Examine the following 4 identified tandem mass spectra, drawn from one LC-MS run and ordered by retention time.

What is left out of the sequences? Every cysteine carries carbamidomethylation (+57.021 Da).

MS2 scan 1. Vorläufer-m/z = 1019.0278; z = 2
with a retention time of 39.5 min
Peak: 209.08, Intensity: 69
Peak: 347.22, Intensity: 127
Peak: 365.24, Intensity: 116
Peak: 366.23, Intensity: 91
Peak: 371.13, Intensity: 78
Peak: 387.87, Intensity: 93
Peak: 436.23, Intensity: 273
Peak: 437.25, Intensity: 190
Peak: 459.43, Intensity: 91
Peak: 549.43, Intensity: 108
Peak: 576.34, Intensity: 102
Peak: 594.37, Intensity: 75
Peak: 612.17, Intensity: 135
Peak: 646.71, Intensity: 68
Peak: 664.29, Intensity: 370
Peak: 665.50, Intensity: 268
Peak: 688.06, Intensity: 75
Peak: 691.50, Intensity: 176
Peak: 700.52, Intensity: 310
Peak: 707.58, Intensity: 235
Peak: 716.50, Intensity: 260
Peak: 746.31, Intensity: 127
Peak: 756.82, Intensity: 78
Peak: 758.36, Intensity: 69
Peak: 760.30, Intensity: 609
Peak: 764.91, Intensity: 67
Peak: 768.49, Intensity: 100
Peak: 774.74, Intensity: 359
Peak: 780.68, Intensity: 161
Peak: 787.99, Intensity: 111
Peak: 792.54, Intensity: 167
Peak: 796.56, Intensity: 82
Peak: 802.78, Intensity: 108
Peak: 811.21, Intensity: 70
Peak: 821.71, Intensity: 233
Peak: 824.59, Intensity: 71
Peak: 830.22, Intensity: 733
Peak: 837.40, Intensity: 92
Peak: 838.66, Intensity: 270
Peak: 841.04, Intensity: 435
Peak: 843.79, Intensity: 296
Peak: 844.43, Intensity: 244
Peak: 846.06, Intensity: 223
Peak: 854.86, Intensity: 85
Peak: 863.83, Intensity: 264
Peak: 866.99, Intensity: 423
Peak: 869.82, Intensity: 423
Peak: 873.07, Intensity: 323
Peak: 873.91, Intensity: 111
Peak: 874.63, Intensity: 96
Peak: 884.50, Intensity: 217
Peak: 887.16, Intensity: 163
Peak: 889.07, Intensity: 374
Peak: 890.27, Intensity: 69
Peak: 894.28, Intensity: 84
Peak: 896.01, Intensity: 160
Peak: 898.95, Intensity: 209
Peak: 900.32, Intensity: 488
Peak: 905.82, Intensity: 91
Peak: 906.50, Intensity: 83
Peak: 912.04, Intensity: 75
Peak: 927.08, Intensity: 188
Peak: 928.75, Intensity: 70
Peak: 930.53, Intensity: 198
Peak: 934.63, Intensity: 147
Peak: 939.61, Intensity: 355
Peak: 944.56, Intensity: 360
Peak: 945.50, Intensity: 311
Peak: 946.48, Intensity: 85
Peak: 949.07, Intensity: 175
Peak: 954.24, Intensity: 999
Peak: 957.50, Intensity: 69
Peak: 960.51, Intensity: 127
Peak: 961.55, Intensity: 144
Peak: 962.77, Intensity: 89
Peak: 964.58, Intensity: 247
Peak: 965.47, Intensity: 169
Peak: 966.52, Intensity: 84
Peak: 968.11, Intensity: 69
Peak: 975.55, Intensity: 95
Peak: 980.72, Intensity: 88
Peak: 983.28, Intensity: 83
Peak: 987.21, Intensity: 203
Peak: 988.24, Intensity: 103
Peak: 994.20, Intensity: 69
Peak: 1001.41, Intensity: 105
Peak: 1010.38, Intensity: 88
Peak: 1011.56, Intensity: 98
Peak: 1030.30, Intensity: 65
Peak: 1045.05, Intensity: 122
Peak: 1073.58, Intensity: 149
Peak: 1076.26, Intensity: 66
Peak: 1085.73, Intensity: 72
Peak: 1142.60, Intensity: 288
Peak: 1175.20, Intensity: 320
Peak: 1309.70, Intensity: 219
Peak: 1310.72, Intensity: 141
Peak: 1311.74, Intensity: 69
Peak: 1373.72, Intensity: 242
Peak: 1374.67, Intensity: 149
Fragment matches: 594.37 is y6 | 964.58 is y10 | 1373.72 is y14 | 365.24 is b3 +NIH | 436.23 is b4 +A | 549.43 is b5 +L | 664.29 is b6 +D | 960.51 is b9 +PQA | 1073.58 is b10 +I | 866.99 is b17++ | 576.34 is y6-H2O | 347.22 is b3-H2O | 965.47 is y10 isotope | 1374.67 is y14 isotope
Top candidate: NIHALDPQAIPTTAAM[+15.9949]ASAK [very high]
Modified residues: oxidation on M16
Explained intensity: 14%
Backbone bonds with an ion: 8 of 19

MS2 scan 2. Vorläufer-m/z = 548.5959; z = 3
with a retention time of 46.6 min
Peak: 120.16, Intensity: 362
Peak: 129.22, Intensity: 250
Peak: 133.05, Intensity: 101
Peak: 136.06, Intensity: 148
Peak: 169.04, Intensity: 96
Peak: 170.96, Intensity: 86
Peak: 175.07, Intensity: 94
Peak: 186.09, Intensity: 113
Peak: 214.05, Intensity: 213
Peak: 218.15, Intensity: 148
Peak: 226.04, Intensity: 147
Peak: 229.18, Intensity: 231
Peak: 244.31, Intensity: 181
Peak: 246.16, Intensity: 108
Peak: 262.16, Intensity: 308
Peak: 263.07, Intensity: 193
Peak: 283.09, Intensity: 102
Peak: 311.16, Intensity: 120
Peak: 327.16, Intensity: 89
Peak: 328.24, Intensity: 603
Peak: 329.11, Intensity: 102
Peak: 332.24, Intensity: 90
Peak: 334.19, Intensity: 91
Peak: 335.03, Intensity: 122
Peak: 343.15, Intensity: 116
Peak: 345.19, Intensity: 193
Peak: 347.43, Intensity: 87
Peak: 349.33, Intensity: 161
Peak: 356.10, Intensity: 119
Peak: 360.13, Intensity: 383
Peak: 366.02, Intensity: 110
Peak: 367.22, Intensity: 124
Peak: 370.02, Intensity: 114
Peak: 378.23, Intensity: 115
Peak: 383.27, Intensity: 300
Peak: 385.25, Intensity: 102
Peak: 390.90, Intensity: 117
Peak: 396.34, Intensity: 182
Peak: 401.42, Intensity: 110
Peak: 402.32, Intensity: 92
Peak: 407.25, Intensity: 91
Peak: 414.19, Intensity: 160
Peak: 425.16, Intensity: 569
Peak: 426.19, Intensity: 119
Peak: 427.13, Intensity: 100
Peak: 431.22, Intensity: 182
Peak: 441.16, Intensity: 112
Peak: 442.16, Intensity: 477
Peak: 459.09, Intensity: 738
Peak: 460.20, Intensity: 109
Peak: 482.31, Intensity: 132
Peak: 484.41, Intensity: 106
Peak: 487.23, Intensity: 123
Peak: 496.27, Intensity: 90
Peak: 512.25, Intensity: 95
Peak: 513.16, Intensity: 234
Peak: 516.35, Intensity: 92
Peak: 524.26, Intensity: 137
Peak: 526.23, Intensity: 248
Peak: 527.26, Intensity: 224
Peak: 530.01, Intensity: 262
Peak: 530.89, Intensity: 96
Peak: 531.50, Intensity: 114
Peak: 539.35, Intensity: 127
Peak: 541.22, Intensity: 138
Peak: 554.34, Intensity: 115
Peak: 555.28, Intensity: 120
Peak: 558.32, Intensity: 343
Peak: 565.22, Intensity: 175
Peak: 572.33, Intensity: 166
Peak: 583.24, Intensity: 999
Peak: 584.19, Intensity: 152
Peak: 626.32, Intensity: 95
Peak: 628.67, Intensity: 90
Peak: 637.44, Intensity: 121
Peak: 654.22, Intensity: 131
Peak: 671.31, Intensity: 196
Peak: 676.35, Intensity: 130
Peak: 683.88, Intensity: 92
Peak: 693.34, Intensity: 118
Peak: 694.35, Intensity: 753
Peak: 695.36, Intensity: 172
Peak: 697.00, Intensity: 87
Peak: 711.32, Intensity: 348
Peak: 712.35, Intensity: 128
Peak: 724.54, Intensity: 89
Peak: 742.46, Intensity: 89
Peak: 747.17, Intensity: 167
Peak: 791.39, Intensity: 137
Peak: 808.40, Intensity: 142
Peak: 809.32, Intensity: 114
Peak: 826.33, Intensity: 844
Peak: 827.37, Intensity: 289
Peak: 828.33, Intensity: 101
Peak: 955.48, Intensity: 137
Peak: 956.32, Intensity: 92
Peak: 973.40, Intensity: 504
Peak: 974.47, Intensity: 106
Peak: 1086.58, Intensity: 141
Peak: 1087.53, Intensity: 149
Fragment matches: 262.16 is y2 +DK | 425.16 is y3 +Y | 526.23 is y4 +T | 583.24 is y5 +G | 711.32 is y6 +Q | 826.33 is y7 +D | 973.40 is y8 +F | 487.23 is y8++ | 1086.58 is y9 +L | 214.05 is b2 +VN | 328.24 is b3 +N | 459.09 is b4 +M | 558.32 is b5 +V | 671.31 is b6 +L | 531.50 is b9++ +FDQ | 565.22 is y5-H2O | 693.34 is y6-H2O | 441.16 is b4-H2O | 442.16 is b4-NH3 | 541.22 is b5-NH3 | 186.09 is a2 | 431.22 is a4 | 120.16 is F immonium | 136.06 is Y immonium | 426.19 is y3 isotope | 460.20 is b4 isotope | 584.19 is y5 isotope | 712.35 is y6 isotope | 827.37 is y7 isotope | 974.47 is y8 isotope
Top candidate: VNNMVLFDQGTYDK [very high]
Modified residues: none
Explained intensity: 47%
Backbone bonds with an ion: 11 of 13

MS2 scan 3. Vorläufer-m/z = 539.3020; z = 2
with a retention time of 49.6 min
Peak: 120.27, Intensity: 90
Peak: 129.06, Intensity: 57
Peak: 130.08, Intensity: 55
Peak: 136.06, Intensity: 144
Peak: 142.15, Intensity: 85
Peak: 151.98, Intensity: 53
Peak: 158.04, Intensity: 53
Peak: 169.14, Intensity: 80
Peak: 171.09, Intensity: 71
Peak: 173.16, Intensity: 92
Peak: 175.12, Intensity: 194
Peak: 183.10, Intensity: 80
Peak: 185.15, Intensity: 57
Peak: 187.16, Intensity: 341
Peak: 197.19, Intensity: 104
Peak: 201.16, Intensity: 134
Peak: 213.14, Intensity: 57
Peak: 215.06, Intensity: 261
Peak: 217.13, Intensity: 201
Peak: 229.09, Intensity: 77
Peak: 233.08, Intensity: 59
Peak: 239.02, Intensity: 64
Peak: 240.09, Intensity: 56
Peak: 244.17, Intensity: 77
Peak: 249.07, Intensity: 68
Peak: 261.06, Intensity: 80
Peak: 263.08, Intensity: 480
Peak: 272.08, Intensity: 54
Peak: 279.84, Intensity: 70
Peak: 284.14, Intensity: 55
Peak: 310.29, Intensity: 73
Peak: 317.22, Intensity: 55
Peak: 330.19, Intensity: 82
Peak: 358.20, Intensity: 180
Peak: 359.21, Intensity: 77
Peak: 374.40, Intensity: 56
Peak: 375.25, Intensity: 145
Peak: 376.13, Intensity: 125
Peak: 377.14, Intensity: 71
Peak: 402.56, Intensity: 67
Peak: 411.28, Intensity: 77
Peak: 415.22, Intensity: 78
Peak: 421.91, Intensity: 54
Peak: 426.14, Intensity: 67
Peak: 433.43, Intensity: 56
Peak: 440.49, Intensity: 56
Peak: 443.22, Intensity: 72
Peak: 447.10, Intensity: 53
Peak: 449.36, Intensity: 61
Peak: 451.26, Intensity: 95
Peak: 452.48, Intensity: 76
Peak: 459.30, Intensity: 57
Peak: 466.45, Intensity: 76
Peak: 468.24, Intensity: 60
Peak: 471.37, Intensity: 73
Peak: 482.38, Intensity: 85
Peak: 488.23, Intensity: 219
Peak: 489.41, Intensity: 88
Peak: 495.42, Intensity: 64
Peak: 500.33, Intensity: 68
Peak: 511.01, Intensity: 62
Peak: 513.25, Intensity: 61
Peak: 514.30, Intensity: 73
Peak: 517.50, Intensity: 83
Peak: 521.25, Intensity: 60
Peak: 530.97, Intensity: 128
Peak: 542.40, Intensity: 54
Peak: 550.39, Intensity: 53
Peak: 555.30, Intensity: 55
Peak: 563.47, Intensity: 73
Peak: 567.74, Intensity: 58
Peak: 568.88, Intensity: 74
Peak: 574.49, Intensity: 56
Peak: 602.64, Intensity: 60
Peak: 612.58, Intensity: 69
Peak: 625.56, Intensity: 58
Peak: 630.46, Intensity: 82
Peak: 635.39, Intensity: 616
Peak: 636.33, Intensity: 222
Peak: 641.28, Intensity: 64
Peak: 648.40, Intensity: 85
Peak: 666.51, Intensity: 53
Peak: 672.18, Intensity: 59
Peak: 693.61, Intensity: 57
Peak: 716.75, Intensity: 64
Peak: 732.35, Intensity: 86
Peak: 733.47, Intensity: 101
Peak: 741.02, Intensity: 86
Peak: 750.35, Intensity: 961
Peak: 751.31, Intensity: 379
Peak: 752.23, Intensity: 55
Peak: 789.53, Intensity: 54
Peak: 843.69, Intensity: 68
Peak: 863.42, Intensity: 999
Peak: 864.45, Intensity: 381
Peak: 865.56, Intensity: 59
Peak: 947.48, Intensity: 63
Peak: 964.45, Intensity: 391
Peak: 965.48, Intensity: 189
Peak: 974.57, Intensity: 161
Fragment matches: 175.12 is y1 +R | 375.25 is y3 +AE | 488.23 is y4 +I | 635.39 is y5 +F | 750.35 is y6 +D | 863.42 is y7 +I | 964.45 is y8 +T | 215.06 is b2 +LT | 443.22 is b4 +ID | 158.04 is y1-NH3 | 358.20 is y3-NH3 | 732.35 is y6-H2O | 947.48 is y8-NH3 | 197.19 is b2-H2O | 187.16 is a2 | 415.22 is a4 | 489.41 is y4 isotope | 636.33 is y5 isotope | 751.31 is y6 isotope | 864.45 is y7 isotope | 965.48 is y8 isotope
Top candidate: LTIDFIAER [very high]
Modified residues: none
Explained intensity: 49%
Backbone bonds with an ion: 7 of 8

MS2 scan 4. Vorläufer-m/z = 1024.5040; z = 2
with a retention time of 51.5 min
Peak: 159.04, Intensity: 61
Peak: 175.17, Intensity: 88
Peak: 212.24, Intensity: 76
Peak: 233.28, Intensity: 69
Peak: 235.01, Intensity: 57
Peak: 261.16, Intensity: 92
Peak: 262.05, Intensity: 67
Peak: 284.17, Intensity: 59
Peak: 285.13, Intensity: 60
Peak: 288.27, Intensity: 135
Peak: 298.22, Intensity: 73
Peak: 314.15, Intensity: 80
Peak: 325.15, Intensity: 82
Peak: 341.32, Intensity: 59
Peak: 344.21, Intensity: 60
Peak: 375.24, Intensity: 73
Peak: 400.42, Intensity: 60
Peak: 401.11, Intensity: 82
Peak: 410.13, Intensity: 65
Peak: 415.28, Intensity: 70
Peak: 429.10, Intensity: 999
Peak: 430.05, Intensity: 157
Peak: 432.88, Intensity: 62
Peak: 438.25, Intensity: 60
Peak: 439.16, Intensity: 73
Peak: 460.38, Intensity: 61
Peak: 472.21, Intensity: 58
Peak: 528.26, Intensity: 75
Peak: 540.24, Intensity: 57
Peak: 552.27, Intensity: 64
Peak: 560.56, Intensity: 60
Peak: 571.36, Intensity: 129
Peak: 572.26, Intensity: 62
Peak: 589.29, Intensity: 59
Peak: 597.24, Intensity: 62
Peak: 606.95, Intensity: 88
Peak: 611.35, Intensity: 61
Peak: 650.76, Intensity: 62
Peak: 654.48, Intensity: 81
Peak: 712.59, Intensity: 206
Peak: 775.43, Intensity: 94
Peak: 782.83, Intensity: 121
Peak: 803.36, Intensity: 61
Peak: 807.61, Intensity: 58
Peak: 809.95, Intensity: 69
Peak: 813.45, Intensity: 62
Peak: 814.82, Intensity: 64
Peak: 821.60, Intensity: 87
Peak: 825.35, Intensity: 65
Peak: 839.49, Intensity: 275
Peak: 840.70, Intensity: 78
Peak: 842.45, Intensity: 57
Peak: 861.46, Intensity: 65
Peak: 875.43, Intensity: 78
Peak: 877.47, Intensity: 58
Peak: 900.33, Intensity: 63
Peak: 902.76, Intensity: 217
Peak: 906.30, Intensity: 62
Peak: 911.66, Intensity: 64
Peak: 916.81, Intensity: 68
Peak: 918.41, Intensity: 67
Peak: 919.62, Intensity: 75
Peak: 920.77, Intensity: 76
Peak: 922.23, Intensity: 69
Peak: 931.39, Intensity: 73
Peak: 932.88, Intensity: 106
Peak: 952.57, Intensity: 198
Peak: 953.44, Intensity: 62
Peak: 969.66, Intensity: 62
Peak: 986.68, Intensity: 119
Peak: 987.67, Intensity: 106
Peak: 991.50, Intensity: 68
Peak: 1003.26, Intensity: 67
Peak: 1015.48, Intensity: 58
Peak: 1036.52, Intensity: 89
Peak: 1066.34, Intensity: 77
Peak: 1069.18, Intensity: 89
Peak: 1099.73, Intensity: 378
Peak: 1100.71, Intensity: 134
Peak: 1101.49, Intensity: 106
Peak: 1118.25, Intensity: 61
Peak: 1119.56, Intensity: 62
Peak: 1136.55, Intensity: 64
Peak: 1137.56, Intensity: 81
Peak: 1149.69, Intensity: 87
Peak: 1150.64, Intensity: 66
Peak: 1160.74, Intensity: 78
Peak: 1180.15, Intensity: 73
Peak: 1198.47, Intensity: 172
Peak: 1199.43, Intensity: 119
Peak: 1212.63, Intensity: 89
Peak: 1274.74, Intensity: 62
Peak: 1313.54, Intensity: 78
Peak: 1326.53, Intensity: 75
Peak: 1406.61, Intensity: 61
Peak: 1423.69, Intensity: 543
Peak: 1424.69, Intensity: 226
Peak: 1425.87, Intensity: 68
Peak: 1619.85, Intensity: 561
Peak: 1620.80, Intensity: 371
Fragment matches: 175.17 is y1 +R | 288.27 is y2 +I | 540.24 is y4 +HD | 611.35 is y5 +A | 839.49 is y7 +NN | 952.57 is y8 +I | 1099.73 is y9 +F | 1212.63 is y10 +L | 606.95 is y10++ | 1423.69 is y12 +PN | 712.59 is y12++ | 460.38 is b5-H2O | 597.24 is a6 | 953.44 is y8 isotope | 1100.71 is y9 isotope | 1424.69 is y12 isotope
Top candidate: SFADGFPNLFINNAHDIR [very high]
Modified residues: none
Explained intensity: 25%
Backbone bonds with an ion: 9 of 17
From protein: Ribose-phosphate pyrophosphokinase 4 (PRS4, Q680A5)
Residues: 59-76

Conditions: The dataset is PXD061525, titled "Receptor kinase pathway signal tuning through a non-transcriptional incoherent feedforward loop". The sample material stems from Arabidopsis thaliana. The study asks how CLE45 peptide signalling through the receptor kinase BAM3 regulates its downstream effector MAKR5 in Arabidopsis vascular development. MAKR5-GFP was immunoprecipitated from wild-type or bam3-2 backgrounds after mock or CLE45 treatment in three experiments (roots, seedlings, VISUAL-assay cotyledons). Interactors and MAKR5 phosphorylation were analysed by LC-MS/MS. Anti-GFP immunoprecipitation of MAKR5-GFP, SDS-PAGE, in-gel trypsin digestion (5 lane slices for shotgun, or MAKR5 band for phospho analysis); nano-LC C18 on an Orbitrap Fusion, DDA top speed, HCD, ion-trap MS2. Proteolysis: trypsin. Acquisition instrument: Orbitrap Fusion. Low-resolution MS/MS; allow 0.5 m/z on fragment masses.